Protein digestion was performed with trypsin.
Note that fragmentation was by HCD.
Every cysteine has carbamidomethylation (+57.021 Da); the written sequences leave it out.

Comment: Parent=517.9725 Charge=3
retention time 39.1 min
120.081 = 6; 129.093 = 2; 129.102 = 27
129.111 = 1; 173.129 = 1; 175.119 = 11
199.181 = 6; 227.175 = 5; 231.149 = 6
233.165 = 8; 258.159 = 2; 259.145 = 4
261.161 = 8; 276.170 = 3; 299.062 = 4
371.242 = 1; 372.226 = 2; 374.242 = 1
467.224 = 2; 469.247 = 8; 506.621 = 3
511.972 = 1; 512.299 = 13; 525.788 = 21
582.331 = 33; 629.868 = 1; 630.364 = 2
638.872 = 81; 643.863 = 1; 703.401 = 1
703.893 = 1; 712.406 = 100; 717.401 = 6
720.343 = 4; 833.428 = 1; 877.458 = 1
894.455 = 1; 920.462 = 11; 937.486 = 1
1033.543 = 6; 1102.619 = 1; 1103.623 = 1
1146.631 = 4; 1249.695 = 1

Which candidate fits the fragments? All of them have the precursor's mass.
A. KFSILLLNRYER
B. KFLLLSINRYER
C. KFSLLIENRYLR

B fits best. Matches (b and y ions) = 5 for A, 9 for B and 4 for C.

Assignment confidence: 99%
Fragment ions: 175.119 -> y1, 467.224 -> y3, 937.486 -> y7, 469.247 -> y7^2+, 525.788 -> y8^2+, 582.331 -> y9^2+, 638.872 -> y10^2+, 712.406 -> y11^2+, 276.170 -> b2, 720.343 -> y5-NH3, 833.428 -> y6-NH3, 920.462 -> y7-NH3, 1033.543 -> y8-NH3, 1146.631 -> y9-NH3, 629.868 -> y10-H2O^2+, 630.364 -> y10-NH3^2+, 703.401 -> y11-H2O^2+, 703.893 -> y11-NH3^2+, 258.159 -> b2-H2O, 259.145 -> b2-NH3, 371.242 -> b3-H2O, 372.226 -> b3-NH3, 511.972 -> p-H2O^3+, 512.299 -> p-NH3^3+, 199.181 -> internal-LL-CO, 227.175 -> internal-LL, 233.165 -> internal-FL-CO, 261.161 -> internal-FL, 374.242 -> internal-FLL, 120.081 -> imm(F)